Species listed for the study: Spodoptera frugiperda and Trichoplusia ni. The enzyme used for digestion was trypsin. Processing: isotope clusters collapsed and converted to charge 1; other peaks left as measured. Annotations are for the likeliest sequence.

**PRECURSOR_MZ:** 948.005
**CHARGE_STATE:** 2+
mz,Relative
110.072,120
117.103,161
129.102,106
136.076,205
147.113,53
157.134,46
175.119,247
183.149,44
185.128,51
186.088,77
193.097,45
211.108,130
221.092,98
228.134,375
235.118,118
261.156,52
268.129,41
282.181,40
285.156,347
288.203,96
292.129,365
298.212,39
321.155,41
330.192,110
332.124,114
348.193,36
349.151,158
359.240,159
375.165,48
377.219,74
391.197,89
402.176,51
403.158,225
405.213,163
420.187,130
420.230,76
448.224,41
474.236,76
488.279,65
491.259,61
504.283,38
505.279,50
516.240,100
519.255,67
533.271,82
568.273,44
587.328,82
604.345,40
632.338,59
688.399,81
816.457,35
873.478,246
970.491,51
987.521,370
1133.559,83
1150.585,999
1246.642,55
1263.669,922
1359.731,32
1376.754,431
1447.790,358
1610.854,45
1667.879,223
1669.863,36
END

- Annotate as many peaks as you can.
  175.119 (y(1)+), 288.203 (y(2)+), 359.240 (y(3)+), 488.279 (y(4)+), 688.399 (y(6)+), 816.457 (y(7)+), 873.478 (y(8)+), 987.521 (y(9)+), 1150.585 (y(10)+), 1263.669 (y(11)+), 1376.754 (y(12)+), 1447.790 (y(13)+), 1610.854 (y(14)+), 1667.879 (y(15)+), 228.134 (b(2)+), 285.156 (b(3)+), 448.224 (b(4)+), 519.255 (b(5)+), 632.338 (b(6)+), 970.491 (y(9)-NH3+), 1133.559 (y(10)-NH3+), 1246.642 (y(11)-NH3+), 1359.731 (y(12)-NH3+), 211.108 (b(2)-NH3+), 268.129 (b(3)-NH3+), 491.259 (a(5)+), 604.345 (a(6)+), 157.134 (internal AI-CO), 185.128 (internal AI), 186.088 (internal QG), 193.097 (internal GY-CO), 221.092 (internal GY), 292.129 (internal GYA), 298.212 (internal AII), 348.193 (internal YAI), 349.151 (internal QGY), 391.197 (internal IYN), 405.213 (internal GYAI), 420.187 (internal QGYA), 504.283 (internal IIYN), 136.076 (imm(Y))

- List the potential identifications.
  VQGYAIIYNGQTVEALR
Match probability: 99%

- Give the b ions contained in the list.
  b2, b3, b4, b5 and b6.